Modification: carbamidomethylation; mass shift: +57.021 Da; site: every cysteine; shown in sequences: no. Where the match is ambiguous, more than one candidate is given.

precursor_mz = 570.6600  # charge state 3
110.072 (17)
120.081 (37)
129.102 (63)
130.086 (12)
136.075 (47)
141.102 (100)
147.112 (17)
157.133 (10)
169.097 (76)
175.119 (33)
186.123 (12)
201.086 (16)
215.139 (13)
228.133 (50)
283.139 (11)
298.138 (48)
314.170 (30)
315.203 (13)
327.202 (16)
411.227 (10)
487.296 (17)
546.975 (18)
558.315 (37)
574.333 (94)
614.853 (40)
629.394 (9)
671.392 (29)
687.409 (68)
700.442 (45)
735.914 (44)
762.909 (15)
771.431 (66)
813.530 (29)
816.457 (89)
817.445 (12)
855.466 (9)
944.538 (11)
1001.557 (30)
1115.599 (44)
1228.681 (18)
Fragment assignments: 175.119 is y1 +R, 487.296 is y4 +AQI, 574.333 is y5 +S, 687.409 is y6 +I, 816.457 is y7 +E, 944.538 is y8 +K, 1001.557 is y9 +G, 1115.599 is y10 +N, 558.315 is y10(2+), 1228.681 is y11 +L, 614.853 is y11(2+), 671.392 is y12(2+) +I, 735.914 is y13(2+) +E, 771.431 is y14(2+) +A, 546.975 is y15(3+) +P, 169.097 is b2 +AP, 762.909 is y14-NH3(2+), 141.102 is a2, 186.123 is internal GK, 201.086 is internal AE, 228.133 is internal LN, 298.138 is internal PAE, 314.170 is internal AEI
Proposed peptide: APAEILNGKEISAQIR (fairly confident)
Modified residues: none | Chemical formula: C74H128N22O24 | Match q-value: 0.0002 | Taxon: Homo sapiens | Neutral mass: 1708.958 Da

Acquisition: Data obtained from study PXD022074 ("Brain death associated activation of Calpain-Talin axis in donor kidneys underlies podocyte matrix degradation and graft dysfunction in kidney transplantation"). The specimen is from Homo sapiens. Experimental condition: run type: fraction series; material: kidney cortex biopsy, pooled; fraction: gel slice 07. The protein sample was treated with trypsin for digestion. The instrument was Q Exactive HF.